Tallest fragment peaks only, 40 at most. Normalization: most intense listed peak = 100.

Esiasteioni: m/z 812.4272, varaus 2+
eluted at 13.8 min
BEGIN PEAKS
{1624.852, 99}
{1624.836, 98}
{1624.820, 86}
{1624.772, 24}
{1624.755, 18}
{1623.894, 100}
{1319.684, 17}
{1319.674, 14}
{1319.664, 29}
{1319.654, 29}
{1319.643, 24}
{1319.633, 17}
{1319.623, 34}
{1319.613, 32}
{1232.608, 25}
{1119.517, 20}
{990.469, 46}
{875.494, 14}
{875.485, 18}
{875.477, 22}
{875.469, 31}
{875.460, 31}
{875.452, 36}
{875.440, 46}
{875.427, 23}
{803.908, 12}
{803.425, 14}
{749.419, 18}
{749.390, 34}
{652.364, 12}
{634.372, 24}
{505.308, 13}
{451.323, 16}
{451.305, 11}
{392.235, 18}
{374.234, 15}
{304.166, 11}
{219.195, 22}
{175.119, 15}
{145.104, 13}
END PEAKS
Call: [iTRAQ8plex]-SLEN[Deamidated]SLSAAAAER
Confidence: secure
Not ruled out: none
Modified residues: an iTRAQ 8-plex tag on the N-terminus and deamidation on N4
Theoretical neutral mass: 1622.8418 Da
Intensity explained: 20%
Bonds covered: 6 of 12
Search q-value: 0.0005
Annotated peaks:
BEGIN PEAKS
{1624.852, 99} = ?
{1624.836, 98} = ?
{1624.820, 86} = ?
{1624.772, 24} = ?
{1624.755, 18} = ?
{1623.894, 100} = ?
{1319.684, 17} = ?
{1319.674, 14} = ?
{1319.664, 29} = ?
{1319.654, 29} = ?
{1319.643, 24} = ?
{1319.633, 17} = ?
{1319.623, 34} = ?
{1319.613, 32} = ?
{1232.608, 25} = y12
{1119.517, 20} = y11
{990.469, 46} = y10
{875.494, 14} = ?
{875.485, 18} = ?
{875.477, 22} = ?
{875.469, 31} = ?
{875.460, 31} = y9
{875.452, 36} = ?
{875.440, 46} = ?
{875.427, 23} = ?
{803.908, 12} = prec-NH3 2+
{803.425, 14} = prec-H2O 2+
{749.419, 18} = ?
{749.390, 34} = b4
{652.364, 12} = ?
{634.372, 24} = b3
{505.308, 13} = ?
{451.323, 16} = ?
{451.305, 11} = ?
{392.235, 18} = ?
{374.234, 15} = ?
{304.166, 11} = y2
{219.195, 22} = ?
{175.119, 15} = y1
{145.104, 13} = ?
END PEAKS

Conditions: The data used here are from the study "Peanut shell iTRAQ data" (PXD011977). The sample is from Arachis hypogaea. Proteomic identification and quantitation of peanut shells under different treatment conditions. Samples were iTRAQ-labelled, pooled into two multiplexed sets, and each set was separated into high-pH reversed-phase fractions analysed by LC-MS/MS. Recorded for this sample: run type: fraction series; material: shell; extract: high-pH reversed-phase peptide fraction; itraq channels: mixed treatment conditions. The protease here was trypsin. Instrument for these spectra: TripleTOF 5600.